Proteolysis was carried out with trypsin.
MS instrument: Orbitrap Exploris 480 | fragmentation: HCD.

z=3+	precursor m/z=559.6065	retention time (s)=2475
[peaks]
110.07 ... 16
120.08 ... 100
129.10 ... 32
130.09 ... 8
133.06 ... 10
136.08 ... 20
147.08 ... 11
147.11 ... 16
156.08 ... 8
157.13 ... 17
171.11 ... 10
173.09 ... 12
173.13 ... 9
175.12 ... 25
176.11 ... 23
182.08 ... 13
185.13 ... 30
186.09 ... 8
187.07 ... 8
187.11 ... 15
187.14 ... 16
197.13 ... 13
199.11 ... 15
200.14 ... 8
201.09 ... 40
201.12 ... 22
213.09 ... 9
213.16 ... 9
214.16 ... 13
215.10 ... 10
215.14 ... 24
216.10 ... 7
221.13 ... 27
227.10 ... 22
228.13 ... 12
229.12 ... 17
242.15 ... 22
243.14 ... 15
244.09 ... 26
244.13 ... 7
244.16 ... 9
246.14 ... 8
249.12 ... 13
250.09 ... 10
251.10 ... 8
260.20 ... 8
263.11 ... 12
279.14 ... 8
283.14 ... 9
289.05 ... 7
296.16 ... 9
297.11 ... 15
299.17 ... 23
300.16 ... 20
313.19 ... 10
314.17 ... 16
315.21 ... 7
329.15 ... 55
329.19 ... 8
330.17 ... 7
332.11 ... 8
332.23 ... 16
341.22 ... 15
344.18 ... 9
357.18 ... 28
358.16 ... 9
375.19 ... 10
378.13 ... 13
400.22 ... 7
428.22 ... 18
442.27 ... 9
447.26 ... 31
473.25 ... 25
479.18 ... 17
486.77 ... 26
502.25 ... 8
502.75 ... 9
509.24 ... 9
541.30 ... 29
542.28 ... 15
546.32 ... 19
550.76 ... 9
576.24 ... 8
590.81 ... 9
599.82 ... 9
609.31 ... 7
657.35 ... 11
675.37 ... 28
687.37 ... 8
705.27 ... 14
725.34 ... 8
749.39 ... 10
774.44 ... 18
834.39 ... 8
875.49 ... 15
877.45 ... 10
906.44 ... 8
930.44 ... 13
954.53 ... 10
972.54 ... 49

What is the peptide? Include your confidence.
FTDDPEPTVEVN[Deamidated]GKK (prob. 0.98)

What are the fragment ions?
F immonium	120.08
y9	972.54
y1-H2O	129.10
y4	447.26
y6	675.37
a2	221.13
y9++	486.77
y5	546.32
y7	774.44
b4	479.18
y1	147.11
y3	332.23
y8	875.49
y10-H2O++	542.28
b6	705.27
b2	249.12
y6-H2O	657.35
y9-H2O	954.53
y11++	599.82
y11-H2O++	590.81
y6-H2O++	329.19
b5	576.24
y1-NH3	130.09
internal-VN[Deamidated]GK	400.22
internal-TVE	330.17

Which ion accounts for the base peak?
The peak at m/z 120.08 comes from F immonium, that is, the immonium ion of phenylalanine.

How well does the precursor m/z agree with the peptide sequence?
theoretical_mz=559.6053; error=+2.1 ppm.